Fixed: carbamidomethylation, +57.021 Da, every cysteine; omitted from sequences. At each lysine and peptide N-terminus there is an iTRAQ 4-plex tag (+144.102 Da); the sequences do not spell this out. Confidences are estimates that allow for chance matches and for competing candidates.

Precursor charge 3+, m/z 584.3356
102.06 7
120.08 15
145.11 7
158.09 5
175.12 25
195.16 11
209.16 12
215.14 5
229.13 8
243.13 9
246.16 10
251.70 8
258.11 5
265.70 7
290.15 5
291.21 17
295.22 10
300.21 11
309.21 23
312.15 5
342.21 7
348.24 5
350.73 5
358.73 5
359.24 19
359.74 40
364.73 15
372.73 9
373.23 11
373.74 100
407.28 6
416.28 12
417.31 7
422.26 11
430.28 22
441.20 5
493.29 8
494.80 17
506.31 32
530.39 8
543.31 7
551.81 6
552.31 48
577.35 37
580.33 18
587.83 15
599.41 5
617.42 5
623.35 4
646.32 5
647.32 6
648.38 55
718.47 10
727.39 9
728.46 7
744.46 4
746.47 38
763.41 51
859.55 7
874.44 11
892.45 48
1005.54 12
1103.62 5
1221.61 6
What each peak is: 102.06 (immonium E) | 120.08 (immonium F) | 145.11 (tag ion) | 158.09 (y1-17) | 175.12 (y1) | 209.16 (b1^2) | 215.14 (internal EI-28) | 229.13 (y2-17) | 243.13 (internal EI) | 246.16 (y2) | 258.11 (internal DAA) | 265.70 (b2^2) | 290.15 (internal AAF) | 300.21 (b3-18^2) | 309.21 (b3^2) | 342.21 (y3-17) | 359.24 (y3) | 364.73 (b4-18^2) | 373.74 (b4^2) | 417.31 (b1) | 430.28 (b5^2) | 494.80 (b6^2) | 506.31 (y4) | 530.39 (b2) | 543.31 (b7-18^2) | 552.31 (b7^2) | 577.35 (y5) | 587.83 (b8^2) | 599.41 (b3-18) | 617.42 (b3) | 623.35 (b9^2) | 648.38 (y6) | 718.47 (a4) | 728.46 (b4-18) | 746.47 (b4) | 763.41 (y7) | 859.55 (b5) | 874.44 (y8-18) | 892.45 (y8) | 1005.54 (y9) | 1103.62 (b7) | 1221.61 (y11)
Candidates, best first:
  KISEIEDAAFLAR (0.99)
Molecular formula: C73[13C]6H131N19[15N]2O23; Calculated mass: 1749.9869 Da; Precursor mass error: -1.1 ppm; Share of listed intensity explained: 78%; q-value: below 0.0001; Organism: Mus musculus; Measured neutral mass: 1749.985 Da; Order taken from the database: none

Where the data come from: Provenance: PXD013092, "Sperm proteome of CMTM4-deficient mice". The sample under study is from Mus musculus. Experimental condition: material: sperm; itraq mix: Cmtm4 knockout and wild type. The digestion used trypsin. Mass spectrometer: Q Exactive.